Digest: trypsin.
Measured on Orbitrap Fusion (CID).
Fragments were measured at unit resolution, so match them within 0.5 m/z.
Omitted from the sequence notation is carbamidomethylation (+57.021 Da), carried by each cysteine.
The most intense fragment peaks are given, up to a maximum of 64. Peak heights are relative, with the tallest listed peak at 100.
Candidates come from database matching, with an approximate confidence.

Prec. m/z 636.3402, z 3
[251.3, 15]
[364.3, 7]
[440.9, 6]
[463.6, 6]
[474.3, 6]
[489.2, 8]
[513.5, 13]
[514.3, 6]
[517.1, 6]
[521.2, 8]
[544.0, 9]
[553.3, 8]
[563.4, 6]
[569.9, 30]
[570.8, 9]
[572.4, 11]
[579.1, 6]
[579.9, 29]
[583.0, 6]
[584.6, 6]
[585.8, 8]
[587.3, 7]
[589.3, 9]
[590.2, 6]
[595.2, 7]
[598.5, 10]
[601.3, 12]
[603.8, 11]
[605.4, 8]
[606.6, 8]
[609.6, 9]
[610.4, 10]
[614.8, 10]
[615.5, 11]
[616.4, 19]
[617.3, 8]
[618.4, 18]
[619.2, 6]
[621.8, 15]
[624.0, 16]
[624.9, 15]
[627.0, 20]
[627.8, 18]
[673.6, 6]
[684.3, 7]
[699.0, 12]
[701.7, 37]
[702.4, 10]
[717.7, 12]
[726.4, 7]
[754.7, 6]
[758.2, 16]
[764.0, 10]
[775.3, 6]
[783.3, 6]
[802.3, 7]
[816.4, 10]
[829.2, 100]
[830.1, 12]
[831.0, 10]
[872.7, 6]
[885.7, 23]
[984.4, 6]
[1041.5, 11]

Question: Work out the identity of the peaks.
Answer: 829.2 -> y15++ | 885.7 -> y16++ | 251.3 -> b2+ | 699.0 -> y13++ | 717.7 -> b13++ | 1041.5 -> y10+ | 585.8 -> y11++ | 521.2 -> y10++ | 553.3 -> y15+++ | 364.3 -> b3-H2O+ | 474.3 -> y4+ | 984.4 -> y9+

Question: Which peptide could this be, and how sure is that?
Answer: HIMEINKGPLGNEEVAR, 99%

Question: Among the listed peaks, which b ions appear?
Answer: b2 and b13.

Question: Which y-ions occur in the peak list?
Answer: y4, y9, y10, y11, y13, y15 and y16.

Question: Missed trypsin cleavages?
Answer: 1 altogether: after K7.